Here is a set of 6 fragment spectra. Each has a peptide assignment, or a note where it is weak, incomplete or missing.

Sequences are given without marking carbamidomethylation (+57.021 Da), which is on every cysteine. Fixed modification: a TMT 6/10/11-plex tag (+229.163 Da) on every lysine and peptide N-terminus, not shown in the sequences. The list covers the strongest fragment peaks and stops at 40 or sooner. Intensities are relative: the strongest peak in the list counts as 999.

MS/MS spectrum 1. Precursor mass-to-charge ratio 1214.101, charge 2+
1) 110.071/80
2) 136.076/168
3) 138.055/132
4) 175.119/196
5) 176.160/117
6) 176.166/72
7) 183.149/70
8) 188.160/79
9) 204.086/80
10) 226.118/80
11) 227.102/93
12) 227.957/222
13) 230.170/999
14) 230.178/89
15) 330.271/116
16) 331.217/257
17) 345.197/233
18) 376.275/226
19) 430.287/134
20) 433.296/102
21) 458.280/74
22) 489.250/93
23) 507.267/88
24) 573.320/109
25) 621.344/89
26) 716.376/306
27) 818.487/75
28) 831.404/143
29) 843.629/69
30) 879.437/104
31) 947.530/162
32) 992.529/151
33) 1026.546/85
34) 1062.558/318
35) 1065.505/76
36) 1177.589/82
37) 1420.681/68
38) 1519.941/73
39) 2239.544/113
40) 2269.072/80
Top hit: TVGGGDDSFSTFFSETGAGK with an M+2 precursor - 90%
Modifications: only the fixed ones
Calculated monoisotopic mass: 2424.1851 Da
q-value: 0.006
Neutral mass: 2426.187 Da (M+2 peak)
What each peak is: y1 376.275, y2 433.296, b1 331.217, b2 430.287, b6 716.376, b7 831.404, b9 1065.505, cleaved tag 230.170
Probable second peptide in the scan: DGSLNYIEENDEVLVAGFGR/2 at m/z 1213.61, with y1 175.119, b3 489.250, y5 507.267, y8 818.487, b6 879.437, y9 947.530, b7 992.529, y10 1062.558

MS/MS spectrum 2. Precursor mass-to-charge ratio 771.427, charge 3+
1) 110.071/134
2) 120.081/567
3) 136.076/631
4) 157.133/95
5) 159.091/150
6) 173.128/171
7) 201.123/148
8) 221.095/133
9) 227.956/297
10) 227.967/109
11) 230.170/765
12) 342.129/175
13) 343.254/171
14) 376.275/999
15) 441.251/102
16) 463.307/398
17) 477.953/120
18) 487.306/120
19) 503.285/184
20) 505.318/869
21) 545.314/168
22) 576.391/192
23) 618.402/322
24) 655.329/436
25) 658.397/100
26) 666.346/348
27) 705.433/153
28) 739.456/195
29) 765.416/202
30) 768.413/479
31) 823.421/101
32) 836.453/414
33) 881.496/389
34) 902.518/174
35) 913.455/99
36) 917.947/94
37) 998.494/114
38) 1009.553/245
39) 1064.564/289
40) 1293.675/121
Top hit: FYDLIQVDSVYYISK with an M+1 precursor - 99%
Modifications: only the fixed ones
Calculated monoisotopic mass: 2310.2553 Da
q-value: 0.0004
Neutral mass: 2311.259 Da (M+1 peak)
What each peak is: y1 376.275, y2 463.307, y3 576.391, y4 739.456, y5 902.518, b3 655.329, b4 768.413, b5 881.496, b6 1009.553, precursor-NH3(3+) 765.416, internal IS-CO 173.128, internal IS 201.123, immonium F 120.081, immonium Y 136.076, cleaved tag 230.170

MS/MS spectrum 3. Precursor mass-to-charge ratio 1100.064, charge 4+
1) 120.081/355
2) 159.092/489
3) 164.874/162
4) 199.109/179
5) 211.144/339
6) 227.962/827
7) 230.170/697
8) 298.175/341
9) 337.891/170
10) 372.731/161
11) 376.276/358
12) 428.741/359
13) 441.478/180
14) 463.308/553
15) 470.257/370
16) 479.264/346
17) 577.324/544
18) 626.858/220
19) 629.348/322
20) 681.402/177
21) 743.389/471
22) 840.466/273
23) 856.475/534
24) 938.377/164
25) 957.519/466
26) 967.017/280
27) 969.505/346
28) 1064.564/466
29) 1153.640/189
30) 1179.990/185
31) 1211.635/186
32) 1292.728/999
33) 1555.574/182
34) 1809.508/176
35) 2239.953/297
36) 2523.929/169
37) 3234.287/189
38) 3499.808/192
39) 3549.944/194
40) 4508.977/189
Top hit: ENGVNLTLTVVDTPGFGDAVDNSNCWVPILEYVDSK with an M+1 precursor - 80%
Neutral mass: 4396.227 Da (M+1 peak)
What each peak is: y1 376.276, y2 463.308, y5 840.466, y6 969.505, y9 1292.728, b4 629.348, b5 743.389, b6 856.475, b7 957.519, b9-H2O 1153.640, internal TP 199.109, internal PI 211.144, immonium F 120.081, immonium W 159.092, cleaved tag 230.170

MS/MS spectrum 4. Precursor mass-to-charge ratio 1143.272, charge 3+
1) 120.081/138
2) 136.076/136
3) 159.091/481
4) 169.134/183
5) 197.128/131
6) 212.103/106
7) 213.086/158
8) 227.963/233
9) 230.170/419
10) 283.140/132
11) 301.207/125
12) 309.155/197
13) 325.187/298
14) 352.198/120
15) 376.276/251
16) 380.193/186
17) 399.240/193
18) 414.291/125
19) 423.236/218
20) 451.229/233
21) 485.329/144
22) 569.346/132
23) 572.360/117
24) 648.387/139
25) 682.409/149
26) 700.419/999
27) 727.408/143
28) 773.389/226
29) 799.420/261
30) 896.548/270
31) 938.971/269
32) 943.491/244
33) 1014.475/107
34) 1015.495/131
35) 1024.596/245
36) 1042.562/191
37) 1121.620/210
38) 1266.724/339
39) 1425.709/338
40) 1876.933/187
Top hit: ALASQPVQLEWVPPNAAPDVVTDYMEK with an M+1 precursor - 70% or ALASQPVQLEWVPPN[Deamidated]AAPDVVTDYMEK - 20%
A deamidated peptide is hard to tell from a heavier isotope of the unmodified one.
Neutral mass: 3426.794 Da (M+1 peak)
What each peak is, taking the likeliest candidate: y1 376.276, y4 799.420, y6 1015.495, y10 1425.709, b1 301.207, b2 414.291, b3 485.329, b4 572.360, b5 700.419, b7 896.548, b8 1024.596, b10 1266.724, b5-H2O 682.409, internal PV-CO 169.134, internal PV 197.128, internal PN 212.103, internal PD 213.086, internal PNA 283.140, internal PPN 309.155, internal QPV 325.187, internal PPNA 380.193, internal PPNAA 451.229, immonium Y 136.076, immonium W 159.091, cleaved tag 230.170

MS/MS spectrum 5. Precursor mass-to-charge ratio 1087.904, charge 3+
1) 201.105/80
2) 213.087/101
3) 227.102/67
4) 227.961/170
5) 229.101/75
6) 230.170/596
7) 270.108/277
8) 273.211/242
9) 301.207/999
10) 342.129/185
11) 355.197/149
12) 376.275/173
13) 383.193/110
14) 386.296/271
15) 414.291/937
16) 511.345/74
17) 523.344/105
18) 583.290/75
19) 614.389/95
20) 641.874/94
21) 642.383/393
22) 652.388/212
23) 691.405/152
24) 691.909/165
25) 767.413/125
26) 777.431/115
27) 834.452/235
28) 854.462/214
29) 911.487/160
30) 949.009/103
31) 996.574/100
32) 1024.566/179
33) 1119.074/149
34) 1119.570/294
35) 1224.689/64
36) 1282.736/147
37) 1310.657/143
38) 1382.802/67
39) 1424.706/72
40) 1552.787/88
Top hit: ALPMPDGLPEDIDNGDVSAKDEFK with an M+1 precursor - 60% or ALPMPDGLPEDIDN[Deamidated]GDVSAKDEFK - 25%
A deamidated peptide is hard to tell from a heavier isotope of the unmodified one.
Neutral mass: 3260.690 Da (M+1 peak)
What each peak is, taking the likeliest candidate: y1 376.275, y2 523.344, y3 652.388, y4 767.413, y7 1282.736, y7(2+) 641.874, y8(2+) 691.405, y10(2+) 777.431, y11(2+) 834.452, y16(2+) 1119.074, b1 301.207, b2 414.291, b3 511.345, b4 642.383, b6 854.462, b7 911.487, b8 1024.566, a1 273.211, a2 386.296, a4 614.389, a8 996.574, internal PM-CO 201.105, internal PD 213.087, internal PE 227.102, internal PM 229.101, internal PDG 270.108, internal PED 342.129, internal PDGL 383.193, cleaved tag 230.170, y8(2+)+i 691.909, y16(2+)+i 1119.570

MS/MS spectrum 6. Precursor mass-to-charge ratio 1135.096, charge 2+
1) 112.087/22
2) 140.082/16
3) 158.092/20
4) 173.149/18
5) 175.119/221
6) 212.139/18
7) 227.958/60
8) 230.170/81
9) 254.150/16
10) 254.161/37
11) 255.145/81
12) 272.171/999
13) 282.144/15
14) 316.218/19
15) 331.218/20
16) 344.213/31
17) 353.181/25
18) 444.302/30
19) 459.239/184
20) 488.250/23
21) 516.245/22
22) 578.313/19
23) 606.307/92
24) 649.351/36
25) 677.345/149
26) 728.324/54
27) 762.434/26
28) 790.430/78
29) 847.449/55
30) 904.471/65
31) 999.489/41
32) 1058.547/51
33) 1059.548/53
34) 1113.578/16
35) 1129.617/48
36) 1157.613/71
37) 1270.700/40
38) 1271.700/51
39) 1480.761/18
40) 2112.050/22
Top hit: NDFALGGPGVLP[Oxidation]PAAYPDPR - 25% or NDFALGGPGVLPP[Oxidation]AAYPDPR - 25% or NDFALGGPGVLPPAAYP[Oxidation]DPR - 25%
Too few site-determining ions to place the modification firmly.
Neutral mass: 2268.177 Da
What each peak is, taking the likeliest candidate: y1 175.119, y2 272.171, y9 999.489, b1 344.213, b2 459.239, b3 606.307, b4 677.345, b5 790.430, b6 847.449, b7 904.471, b9 1058.547, b10 1157.613, b11 1270.700, y1-NH3 158.092, y2-H2O 254.161, y2-NH3 255.145, a1 316.218, a3 578.313, a4 649.351, a5 762.434, a10 1129.617, internal PGV 254.150, internal P[Oxidation]PA 282.144, internal P[Oxidation]PAA 353.181, internal P[Oxidation]PAAY 516.245, immonium R-NH3 112.087, cleaved tag 230.170, b9+i 1059.548, b11+i 1271.700

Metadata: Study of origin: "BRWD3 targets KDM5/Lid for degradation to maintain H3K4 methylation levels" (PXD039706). The sample was obtained from Drosophila melanogaster. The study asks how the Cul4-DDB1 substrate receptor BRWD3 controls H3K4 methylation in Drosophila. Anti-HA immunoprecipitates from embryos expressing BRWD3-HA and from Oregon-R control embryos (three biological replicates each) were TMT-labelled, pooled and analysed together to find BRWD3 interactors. Conditions of this sample: material: embryos; time: 18-24 h after egg laying; extract: anti-HA immunoprecipitation; mixed conditions: BRWD3-HA IP and Oregon-R control IP, 3 replicates each. Peptides were generated by digestion with trypsin. The instrument in this experiment was Orbitrap Fusion; ions were fragmented by HCD.